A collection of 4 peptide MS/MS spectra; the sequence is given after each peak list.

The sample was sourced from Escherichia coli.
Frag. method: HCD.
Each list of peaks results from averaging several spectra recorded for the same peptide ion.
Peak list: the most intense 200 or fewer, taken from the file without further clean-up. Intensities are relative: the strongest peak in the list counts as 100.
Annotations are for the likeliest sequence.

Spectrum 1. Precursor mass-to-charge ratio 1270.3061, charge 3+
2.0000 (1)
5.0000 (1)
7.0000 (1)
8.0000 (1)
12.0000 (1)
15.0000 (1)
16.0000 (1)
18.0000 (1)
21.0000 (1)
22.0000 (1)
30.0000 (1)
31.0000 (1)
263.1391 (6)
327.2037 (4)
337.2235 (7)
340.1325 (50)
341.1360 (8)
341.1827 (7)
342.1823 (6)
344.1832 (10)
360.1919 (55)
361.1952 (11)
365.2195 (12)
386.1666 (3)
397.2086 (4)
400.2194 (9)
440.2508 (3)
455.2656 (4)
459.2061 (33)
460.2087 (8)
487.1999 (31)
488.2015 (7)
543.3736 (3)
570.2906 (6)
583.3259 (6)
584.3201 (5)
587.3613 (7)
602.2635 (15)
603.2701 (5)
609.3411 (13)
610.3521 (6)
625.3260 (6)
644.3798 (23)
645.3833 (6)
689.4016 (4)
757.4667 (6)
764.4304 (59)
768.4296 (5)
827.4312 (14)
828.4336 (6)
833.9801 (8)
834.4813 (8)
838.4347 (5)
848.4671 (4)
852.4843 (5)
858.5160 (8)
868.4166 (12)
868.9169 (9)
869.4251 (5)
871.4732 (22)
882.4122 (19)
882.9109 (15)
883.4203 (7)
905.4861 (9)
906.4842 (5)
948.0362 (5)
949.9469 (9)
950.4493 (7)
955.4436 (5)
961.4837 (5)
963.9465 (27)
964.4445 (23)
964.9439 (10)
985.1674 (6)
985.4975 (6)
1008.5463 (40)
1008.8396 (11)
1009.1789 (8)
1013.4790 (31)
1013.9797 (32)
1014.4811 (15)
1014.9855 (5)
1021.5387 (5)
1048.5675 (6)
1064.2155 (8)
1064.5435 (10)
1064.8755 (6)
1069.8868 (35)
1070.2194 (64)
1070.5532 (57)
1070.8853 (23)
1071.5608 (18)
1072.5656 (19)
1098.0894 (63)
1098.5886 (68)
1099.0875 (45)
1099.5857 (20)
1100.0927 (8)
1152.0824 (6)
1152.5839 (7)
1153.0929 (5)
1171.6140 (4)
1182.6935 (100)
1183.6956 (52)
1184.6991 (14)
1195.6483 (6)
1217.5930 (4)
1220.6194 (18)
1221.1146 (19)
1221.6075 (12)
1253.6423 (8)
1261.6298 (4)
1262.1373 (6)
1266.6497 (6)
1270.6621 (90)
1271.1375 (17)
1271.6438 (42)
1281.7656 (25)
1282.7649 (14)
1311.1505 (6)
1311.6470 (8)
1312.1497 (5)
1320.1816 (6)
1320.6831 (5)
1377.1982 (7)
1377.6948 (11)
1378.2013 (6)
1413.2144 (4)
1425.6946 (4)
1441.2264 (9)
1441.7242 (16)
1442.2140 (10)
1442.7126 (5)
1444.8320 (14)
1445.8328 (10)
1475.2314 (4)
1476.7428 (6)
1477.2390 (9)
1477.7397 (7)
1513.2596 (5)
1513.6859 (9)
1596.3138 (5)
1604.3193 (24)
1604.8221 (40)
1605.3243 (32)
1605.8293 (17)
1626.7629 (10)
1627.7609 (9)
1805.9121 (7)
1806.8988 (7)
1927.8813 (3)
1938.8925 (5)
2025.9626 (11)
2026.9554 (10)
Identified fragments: 587.3613: y5; 644.3798: y6 +G; 757.4667: y7 +I; 858.5160: y8 +T; 1182.6935: y11 +PNL; 1281.7656: y12 +V; 1444.8320: y13 +Y; 848.4671: y15²⁺ +NH; 1152.0824: y20²⁺; 1220.6194: y21²⁺ +H; 1377.1982: y24²⁺ +DVV; 1441.2264: y26²⁺ +GA; 1476.7428: y27²⁺ +A; 1604.3193: y30²⁺ +ALA; 1261.6298: y22-NH3²⁺; 327.2037: internal ALAA; 360.1919: internal YVP; 361.1952: internal YVP+i; 645.3833: y6+i; 1152.5839: y20²⁺+i; 1153.0929: y20²⁺+2i; 1183.6956: y11+i; 1184.6991: y11+2i; 1221.1146: y21²⁺+i; 1221.6075: y21²⁺+2i; 1262.1373: y22-NH3²⁺+i; 1282.7649: y12+i; 1377.6948: y24²⁺+i; 1378.2013: y24²⁺+2i; 1441.7242: y26²⁺+i; 1442.2140: y26²⁺+2i; 1442.7126: y26²⁺+3i; 1445.8328: y13+i; 1477.2390: y27²⁺+i; 1477.7397: y27²⁺+2i; 1604.8221: y30²⁺+i; 1605.3243: y30²⁺+2i; 1605.8293: y30²⁺+3i
Peptide call: GEDTAKALAAGADVVHFDVMDNHYVPNLTIGPMVLK
Confidence: 90%
Elemental formula: C169H266N44O52S2; From protein: Ribulose-phosphate 3-epimerase (rpe, P0AG07); Taxon: Escherichia coli; Residues whose order the peaks leave open: G1-K6, A7-A9, G11-A12, D13-V15, F17-D21, N22-H23, P26-L28, P32-K36

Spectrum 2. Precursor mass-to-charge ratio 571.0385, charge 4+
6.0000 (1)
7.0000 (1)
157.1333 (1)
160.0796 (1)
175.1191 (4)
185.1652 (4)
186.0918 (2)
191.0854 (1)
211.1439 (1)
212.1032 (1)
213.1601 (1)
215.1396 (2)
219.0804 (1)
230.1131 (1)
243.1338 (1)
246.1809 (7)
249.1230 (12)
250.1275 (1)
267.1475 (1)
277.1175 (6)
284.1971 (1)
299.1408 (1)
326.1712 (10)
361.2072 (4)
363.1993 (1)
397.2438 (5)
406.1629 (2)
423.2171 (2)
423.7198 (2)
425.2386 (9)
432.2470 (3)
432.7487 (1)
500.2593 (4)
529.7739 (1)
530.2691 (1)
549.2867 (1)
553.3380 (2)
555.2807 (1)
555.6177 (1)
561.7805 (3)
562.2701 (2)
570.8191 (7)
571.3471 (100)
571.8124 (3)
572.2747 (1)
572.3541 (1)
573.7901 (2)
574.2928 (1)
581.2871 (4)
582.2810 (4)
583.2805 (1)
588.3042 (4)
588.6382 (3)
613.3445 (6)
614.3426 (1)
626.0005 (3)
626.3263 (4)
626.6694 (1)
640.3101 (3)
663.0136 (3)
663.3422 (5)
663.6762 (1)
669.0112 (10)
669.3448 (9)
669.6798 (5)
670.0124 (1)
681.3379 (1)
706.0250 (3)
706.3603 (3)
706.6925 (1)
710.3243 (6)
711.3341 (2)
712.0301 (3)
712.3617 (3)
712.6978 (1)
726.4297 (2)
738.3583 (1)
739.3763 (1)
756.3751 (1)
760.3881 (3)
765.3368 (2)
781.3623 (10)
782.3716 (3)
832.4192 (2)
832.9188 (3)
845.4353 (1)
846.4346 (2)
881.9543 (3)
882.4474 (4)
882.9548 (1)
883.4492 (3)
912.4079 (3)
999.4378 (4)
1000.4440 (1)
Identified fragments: 175.1191: y1 +R; 363.1993: y3 +ST; 500.2593: y4 +H; 613.3445: y5 +L; 726.4297: y6 +L; 432.2470: y7²⁺ +H; 832.4192: y14²⁺; 555.2807: y14³⁺; 881.9543: y15²⁺ +V; 588.3042: y15³⁺; 626.0005: y16³⁺ +L; 669.0112: y17³⁺ +E; 712.0301: y18³⁺ +E; 277.1175: b2 +FE; 406.1629: b3 +E; 573.7901: y10-NH3²⁺; 882.4474: b15-H2O²⁺; 249.1230: a2; 185.1652: internal LV-CO; 186.0918: internal QG; 212.1032: internal QT-H2O; 213.1601: internal LV; 215.1396: internal EL-CO; 230.1131: internal QT; 243.1338: internal EL; 250.1275: a2+i; 432.7487: y7²⁺+i; 555.6177: y14³⁺+i; 574.2928: y10-NH3²⁺+i; 588.6382: y15³⁺+i; 614.3426: y5+i; 626.3263: y16³⁺+i; 626.6694: y16³⁺+2i; 669.3448: y17³⁺+i; 669.6798: y17³⁺+2i; 670.0124: y17³⁺+3i; 712.3617: y18³⁺+i; 712.6978: y18³⁺+2i; 832.9188: y14²⁺+i; 882.9548: b15-H2O²⁺+i
Peptide call: FEELVQTRN[Deamidated]QGDHLLHSTR
Confidence: 99%
Elemental formula: C97H153N31O33; From protein: Chaperone protein DnaK (dnaK, P0A6Y8); Taxon: Escherichia coli; Residues whose order the peaks leave open: Q6-D12, S17-T18

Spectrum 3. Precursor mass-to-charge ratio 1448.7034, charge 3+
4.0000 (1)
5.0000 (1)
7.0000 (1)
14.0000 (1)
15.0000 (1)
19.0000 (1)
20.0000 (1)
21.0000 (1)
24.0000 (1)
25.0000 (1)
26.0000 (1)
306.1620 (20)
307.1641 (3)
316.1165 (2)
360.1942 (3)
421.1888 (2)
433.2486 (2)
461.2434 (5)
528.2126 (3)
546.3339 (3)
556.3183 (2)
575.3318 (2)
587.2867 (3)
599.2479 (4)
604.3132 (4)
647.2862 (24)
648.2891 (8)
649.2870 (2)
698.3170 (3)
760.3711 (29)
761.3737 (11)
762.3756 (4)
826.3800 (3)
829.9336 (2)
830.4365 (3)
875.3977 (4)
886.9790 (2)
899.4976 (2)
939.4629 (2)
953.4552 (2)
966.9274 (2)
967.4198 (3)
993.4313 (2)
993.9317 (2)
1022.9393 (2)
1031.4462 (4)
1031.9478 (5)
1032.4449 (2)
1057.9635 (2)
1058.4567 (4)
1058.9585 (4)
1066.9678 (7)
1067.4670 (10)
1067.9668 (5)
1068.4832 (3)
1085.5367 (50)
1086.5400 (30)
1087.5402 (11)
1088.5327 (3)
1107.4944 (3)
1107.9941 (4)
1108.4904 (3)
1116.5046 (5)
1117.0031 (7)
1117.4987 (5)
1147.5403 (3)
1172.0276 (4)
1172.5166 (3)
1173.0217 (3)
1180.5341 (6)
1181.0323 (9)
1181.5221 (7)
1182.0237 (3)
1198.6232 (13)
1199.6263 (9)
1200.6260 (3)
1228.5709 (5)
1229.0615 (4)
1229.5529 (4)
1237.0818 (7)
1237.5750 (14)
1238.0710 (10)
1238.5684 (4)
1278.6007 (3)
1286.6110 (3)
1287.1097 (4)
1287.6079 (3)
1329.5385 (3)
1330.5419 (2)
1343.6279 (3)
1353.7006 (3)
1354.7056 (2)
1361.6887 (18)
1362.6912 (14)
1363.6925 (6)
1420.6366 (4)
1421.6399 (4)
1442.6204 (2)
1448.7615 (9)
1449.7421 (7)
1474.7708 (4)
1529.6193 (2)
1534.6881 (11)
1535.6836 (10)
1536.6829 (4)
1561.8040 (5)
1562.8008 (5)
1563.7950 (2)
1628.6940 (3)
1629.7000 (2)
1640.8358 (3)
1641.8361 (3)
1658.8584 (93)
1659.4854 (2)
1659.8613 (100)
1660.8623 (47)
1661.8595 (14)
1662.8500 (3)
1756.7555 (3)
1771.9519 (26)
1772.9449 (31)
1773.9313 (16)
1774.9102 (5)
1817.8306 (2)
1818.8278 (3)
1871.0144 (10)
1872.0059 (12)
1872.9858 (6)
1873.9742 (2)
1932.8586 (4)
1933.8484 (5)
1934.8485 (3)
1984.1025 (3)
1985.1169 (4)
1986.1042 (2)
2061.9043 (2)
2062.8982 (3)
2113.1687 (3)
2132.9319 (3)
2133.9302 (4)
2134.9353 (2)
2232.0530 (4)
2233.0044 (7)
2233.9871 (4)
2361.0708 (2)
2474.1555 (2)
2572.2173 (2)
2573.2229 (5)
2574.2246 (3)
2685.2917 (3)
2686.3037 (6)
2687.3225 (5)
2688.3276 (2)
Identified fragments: 306.1620: y2 +MR; 421.1888: y3 +D; 647.2862: y5 +PE; 760.3711: y6 +I; 875.3977: y7 +D; 1085.5367: y9 +PL; 1198.6232: y10 +L; 1361.6887: y11 +Y; 1474.7708: y12 +L; 1561.8040: y13 +S; 1658.8584: y14 +P; 829.9336: y14²⁺; 1771.9519: y15 +L; 1871.0144: y16 +V; 1984.1025: y17 +L; 2113.1687: y18 +Q[Deamidated]; 604.3132: b6; 953.4552: b8 +WY; 1147.5403: b10 +GH; 1420.6366: b13 +GTD; 1534.6881: b14 +N; 1817.8306: b16 +PW; 1932.8586: b17 +D; 966.9274: b17²⁺; 2061.9043: b18 +E; 1031.4462: b18²⁺; 2132.9319: b19 +A; 1066.9678: b19²⁺; 1116.5046: b20²⁺ +V; 2361.0708: b21 +Q[Deamidated]; 2474.1555: b22 +L; 1237.5750: b22²⁺; 2573.2229: b23 +V; 2686.3037: b24 +L; 1343.6279: b24²⁺; 1640.8358: y14-H2O; 587.2867: b6-NH3; 1022.9393: b18-NH3²⁺; 1057.9635: b19-H2O²⁺; 1058.4567: b19-NH3²⁺; 1107.4944: b20-H2O²⁺; 1172.0276: b21-H2O²⁺; 1228.5709: b22-H2O²⁺; 1278.6007: b23-NH3²⁺; 316.1165: internal DEA; 461.2434: internal PSLY; 528.2126: internal PWDE; 599.2479: internal PWDEA; 698.3170: internal PWDEAV; 307.1641: y2+i; 648.2891: y5+i; 649.2870: y5+2i; 761.3737: y6+i; 762.3756: y6+2i; 830.4365: y14²⁺+i; 967.4198: b17²⁺+i; 1031.9478: b18²⁺+i; 1032.4449: b18²⁺+2i; 1058.9585: b19-NH3²⁺+i; 1067.4670: b19²⁺+i; 1067.9668: b19²⁺+2i; 1068.4832: b19²⁺+3i; 1086.5400: y9+i; 1087.5402: y9+2i; 1088.5327: y9+3i; 1107.9941: b20-H2O²⁺+i; 1108.4904: b20-H2O²⁺+2i; 1117.0031: b20²⁺+i; 1117.4987: b20²⁺+2i; 1172.5166: b21-H2O²⁺+i; 1173.0217: b21-H2O²⁺+2i; 1199.6263: y10+i; 1200.6260: y10+2i; 1229.0615: b22-H2O²⁺+i; 1229.5529: b22-H2O²⁺+2i; 1238.0710: b22²⁺+i; 1238.5684: b22²⁺+2i; 1362.6912: y11+i; 1363.6925: y11+2i; 1421.6399: b13+i; 1535.6836: b14+i; 1536.6829: b14+2i; 1562.8008: y13+i; 1563.7950: y13+2i; 1641.8361: y14-H2O+i; 1659.8613: y14+i; 1660.8623: y14+2i; 1661.8595: y14+3i; 1772.9449: y15+i; 1773.9313: y15+2i; 1774.9102: y15+3i; 1818.8278: b16+i; 1872.0059: y16+i; 1872.9858: y16+2i; 1873.9742: y16+3i; 1933.8484: b17+i; 1934.8485: b17+2i; 1985.1169: y17+i; 1986.1042: y17+2i; 2062.8982: b18+i; 2133.9302: b19+i; 2134.9353: b19+2i; 2574.2246: b23+i; 2687.3225: b24+i; 2688.3276: b24+2i
Peptide call: FSAANIWYGHGTDNPWDEAVQ[Deamidated]LVLPSLYLPLDIPEDMR
Confidence: 95%
Elemental formula: C200H291N47O60S; From protein: Ribosomal protein uL3 glutamine methyltransferase (prmB, P39199); Taxon: Escherichia coli; Residues whose order the peaks leave open: F1-I6, W7-Y8, G9-H10, G11-D13, P15-W16, P30-L31, P34-E35, M37-R38

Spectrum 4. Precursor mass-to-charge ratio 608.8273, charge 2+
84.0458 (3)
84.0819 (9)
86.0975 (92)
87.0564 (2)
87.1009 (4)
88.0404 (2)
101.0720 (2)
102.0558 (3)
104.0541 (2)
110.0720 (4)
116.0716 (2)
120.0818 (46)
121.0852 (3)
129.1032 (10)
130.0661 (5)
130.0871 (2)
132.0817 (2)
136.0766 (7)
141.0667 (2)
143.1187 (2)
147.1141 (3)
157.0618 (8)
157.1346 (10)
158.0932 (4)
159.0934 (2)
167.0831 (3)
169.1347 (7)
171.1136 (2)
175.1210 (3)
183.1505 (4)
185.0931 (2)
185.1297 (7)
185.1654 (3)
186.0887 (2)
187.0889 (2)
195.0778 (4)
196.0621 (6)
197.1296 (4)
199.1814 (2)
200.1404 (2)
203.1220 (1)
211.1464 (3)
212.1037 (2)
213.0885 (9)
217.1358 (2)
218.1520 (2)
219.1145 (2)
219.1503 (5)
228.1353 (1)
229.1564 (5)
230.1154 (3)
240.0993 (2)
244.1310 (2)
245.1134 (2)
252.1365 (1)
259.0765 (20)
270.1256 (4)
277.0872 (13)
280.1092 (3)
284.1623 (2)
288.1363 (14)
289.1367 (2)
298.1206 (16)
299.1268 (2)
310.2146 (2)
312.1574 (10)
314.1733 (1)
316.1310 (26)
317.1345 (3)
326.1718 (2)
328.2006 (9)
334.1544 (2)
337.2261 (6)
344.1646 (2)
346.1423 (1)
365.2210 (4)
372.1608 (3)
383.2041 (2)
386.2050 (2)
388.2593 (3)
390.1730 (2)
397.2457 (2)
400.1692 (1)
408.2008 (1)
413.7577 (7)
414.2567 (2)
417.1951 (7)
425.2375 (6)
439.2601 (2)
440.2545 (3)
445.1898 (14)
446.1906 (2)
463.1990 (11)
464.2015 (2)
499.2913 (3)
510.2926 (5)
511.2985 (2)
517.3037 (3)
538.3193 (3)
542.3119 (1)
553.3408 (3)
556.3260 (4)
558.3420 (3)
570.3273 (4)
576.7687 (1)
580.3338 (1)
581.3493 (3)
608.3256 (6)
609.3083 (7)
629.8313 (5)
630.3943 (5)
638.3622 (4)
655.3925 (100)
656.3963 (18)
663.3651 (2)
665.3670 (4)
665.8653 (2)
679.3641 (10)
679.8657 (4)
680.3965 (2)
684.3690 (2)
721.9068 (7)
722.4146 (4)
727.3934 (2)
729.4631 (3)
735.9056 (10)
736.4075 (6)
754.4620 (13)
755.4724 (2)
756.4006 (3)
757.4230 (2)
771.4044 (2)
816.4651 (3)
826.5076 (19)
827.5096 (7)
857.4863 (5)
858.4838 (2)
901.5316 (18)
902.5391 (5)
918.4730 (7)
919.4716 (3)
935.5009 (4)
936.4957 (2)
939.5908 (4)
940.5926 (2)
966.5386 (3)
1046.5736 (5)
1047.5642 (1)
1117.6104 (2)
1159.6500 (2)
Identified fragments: 558.3420: y5; 655.3925: y6 +P; 328.2006: y6²⁺; 754.4620: y7 +V; 901.5316: y8 +F; 316.1310: b2 +EW; 463.1990: b3 +F; 638.3622: y6-NH3; 298.1206: b2-H2O; 445.1898: b3-H2O; 102.0558: a1; 288.1363: a2; 169.1347: internal VP-CO; 197.1296: internal VP; 334.1544: internal WF; 538.3193: internal PGNRL; 84.0458: imm E-H2O; 86.0975: imm L/I; 87.0564: imm N; 120.0818: imm F; 159.0934: imm W; 87.1009: imm L/I+i; 121.0852: imm F+i; 289.1367: a2+i; 299.1268: b2-H2O+i; 317.1345: b2+i; 446.1906: b3-H2O+i; 464.2015: b3+i; 656.3963: y6+i; 755.4724: y7+i; 902.5391: y8+i
Peptide call: EWFVPGNRLV
Confidence: 90%
Elemental formula: C58H85N15O14; From protein: Methionyl-tRNA formyltransferase (fmt, P23882); Taxon: Escherichia coli; Residues whose order the peaks leave open: E1-W2, G6-V10